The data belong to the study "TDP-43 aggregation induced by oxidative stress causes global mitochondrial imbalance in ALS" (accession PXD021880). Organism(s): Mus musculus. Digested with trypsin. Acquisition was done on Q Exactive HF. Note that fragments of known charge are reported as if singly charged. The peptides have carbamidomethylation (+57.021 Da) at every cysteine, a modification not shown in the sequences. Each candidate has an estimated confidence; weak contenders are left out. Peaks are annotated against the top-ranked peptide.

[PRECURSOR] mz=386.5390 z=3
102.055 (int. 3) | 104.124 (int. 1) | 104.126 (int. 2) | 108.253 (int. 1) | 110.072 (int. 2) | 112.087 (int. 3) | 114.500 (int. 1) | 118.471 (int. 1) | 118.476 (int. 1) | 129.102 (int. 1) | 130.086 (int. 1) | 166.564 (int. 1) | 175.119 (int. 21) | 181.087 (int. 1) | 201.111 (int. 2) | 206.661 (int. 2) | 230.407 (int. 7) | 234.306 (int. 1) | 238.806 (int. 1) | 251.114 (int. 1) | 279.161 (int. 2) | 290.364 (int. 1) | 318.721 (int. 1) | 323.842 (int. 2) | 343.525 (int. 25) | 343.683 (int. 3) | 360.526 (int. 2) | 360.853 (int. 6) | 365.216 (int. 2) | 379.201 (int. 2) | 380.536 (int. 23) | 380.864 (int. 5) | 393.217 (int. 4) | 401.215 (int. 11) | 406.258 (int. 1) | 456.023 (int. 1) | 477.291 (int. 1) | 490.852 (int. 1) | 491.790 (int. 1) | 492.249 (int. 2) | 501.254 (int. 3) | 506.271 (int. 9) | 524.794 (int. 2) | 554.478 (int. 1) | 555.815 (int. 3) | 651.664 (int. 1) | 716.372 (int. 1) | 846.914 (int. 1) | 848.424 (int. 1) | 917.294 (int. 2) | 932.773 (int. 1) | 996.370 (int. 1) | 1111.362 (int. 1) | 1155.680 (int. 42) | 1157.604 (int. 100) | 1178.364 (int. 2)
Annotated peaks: 175.119 (y(1) +R), 401.215 (y(3) +PE), 201.111 (y(3)²⁺), 279.161 (y(4)²⁺ +R), 343.683 (y(5)²⁺ +E), 393.217 (y(6)²⁺ +V), 343.525 (y(8)³⁺ +SR), 379.201 (b(6)²⁺), 492.249 (b(8)²⁺ +PE), 506.271 (y(8)-NH3²⁺), 102.055 (a(1)), 380.536 (parent-H2O³⁺), 380.864 (parent-NH3³⁺), 1157.604 (parent), 112.087 (Imm-R-NH3)
Proposed sequence: ESRVERPER (99%)
Mods: none
Molecular formula: C46H80N18O17
Monoisotopic mass: 1156.5949 Da
Explained intensity: 66%
Bond coverage: 6 of 8
Source protein: SAFB-like transcription modulator (Sltm, Q8CH25)
Residues: 892-900
Organism: Mus musculus
Order taken from the database: S2-R3, P7-E8